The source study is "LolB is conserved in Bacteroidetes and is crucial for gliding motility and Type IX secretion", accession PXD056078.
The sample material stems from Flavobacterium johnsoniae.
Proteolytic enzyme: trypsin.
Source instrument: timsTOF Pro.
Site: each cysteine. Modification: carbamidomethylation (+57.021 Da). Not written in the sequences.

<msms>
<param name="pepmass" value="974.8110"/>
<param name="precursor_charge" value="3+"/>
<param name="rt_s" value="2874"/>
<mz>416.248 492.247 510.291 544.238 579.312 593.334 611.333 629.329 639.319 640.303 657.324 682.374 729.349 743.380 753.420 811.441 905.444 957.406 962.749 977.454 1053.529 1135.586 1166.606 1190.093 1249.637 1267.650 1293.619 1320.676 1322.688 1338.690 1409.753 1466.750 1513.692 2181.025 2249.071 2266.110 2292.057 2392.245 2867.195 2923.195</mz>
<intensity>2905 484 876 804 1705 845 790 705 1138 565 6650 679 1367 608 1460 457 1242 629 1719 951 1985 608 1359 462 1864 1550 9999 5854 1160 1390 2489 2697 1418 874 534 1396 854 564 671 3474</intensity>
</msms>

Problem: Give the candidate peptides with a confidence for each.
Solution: ATQDQIPVEAITAAGYPYQYYYPATK 0.99

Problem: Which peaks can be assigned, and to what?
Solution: 416.248 is y4, 510.291 is PVEAI internal, 544.238 is b5, 579.312 is y5, 629.329 is a6, 639.319 is b6-18, 640.303 is b6-17, 657.324 is b6, 905.444 is y7, 1053.529 is b10, 1166.606 is b11, 1190.093 is y21(2+), 1249.637 is b12-18, 1267.650 is b12, 1293.619 is y10, 1320.676 is b13-18, 1338.690 is b13, 1409.753 is b14, 1466.750 is b15, 1513.692 is y12, 2181.025 is b20, 2249.071 is y20-17, 2266.110 is y20

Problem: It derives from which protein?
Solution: Exodeoxyribonuclease III (BKM63_05345, A0A1J7CL74), residues 38 to 63 (other genes whose proteins hold it: 1).

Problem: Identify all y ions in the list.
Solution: y4, y5, y7, y10, y12, y20 and y21.

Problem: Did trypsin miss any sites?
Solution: There are none.

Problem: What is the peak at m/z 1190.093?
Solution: The m/z 1190.093 peak is y21(2+), meaning the last 21 residues (IPVEAITAAGYPYQYYYPATK), charge 2+.